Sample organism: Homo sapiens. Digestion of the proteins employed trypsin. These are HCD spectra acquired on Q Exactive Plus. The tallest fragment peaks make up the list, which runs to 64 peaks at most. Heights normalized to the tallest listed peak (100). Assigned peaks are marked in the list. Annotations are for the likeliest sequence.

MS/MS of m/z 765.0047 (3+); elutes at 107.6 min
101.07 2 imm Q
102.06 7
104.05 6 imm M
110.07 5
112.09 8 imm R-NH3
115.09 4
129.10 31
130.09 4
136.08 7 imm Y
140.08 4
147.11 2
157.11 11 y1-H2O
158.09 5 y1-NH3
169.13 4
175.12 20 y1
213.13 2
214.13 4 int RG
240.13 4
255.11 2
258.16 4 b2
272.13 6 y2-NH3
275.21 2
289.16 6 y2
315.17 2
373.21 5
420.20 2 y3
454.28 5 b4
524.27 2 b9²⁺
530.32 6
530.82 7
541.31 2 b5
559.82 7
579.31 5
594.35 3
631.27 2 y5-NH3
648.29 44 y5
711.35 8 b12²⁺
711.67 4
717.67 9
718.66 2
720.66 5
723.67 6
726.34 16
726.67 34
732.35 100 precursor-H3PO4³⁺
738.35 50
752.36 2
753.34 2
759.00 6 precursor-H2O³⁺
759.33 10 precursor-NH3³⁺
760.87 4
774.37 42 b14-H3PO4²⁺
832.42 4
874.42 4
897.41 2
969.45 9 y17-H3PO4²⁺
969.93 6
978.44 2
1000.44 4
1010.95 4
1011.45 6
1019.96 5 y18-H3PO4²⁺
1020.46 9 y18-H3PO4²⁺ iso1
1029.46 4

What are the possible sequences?
  RTPVSYQNTMSRGS[Phospho]PMMNR [98%]

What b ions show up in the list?
b2, b4, b5, b9 and b12.

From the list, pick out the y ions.
y1, y2, y3 and y5.